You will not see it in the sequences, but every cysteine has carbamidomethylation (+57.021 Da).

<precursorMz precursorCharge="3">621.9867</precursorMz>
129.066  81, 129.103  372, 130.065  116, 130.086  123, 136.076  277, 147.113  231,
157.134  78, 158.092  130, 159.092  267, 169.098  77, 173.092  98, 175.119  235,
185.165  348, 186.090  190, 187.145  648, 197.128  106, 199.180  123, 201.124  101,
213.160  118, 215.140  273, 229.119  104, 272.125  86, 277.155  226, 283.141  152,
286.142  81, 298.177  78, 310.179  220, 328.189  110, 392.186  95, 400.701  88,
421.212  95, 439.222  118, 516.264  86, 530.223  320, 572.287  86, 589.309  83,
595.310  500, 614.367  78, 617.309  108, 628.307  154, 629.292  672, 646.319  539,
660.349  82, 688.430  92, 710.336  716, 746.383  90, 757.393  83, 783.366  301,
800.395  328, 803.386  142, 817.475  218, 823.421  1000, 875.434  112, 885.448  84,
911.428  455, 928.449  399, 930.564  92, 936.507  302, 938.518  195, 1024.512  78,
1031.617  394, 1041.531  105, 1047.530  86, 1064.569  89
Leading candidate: not identified

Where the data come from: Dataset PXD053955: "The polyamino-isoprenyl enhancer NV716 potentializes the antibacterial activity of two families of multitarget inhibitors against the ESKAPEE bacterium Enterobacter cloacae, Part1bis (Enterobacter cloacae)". organism=Enterobacter cloacae. Recorded for this sample: strain: ATCC 23355; material: cell lysate; extract: streptavidin enrichment of click-labelled proteins. Proteins were subjected to digestion with trypsin. Acquired on Q Exactive Plus. These are deconvoluted peaks, so an ion of higher charge, the precursor included, can appear at its 1+ m/z.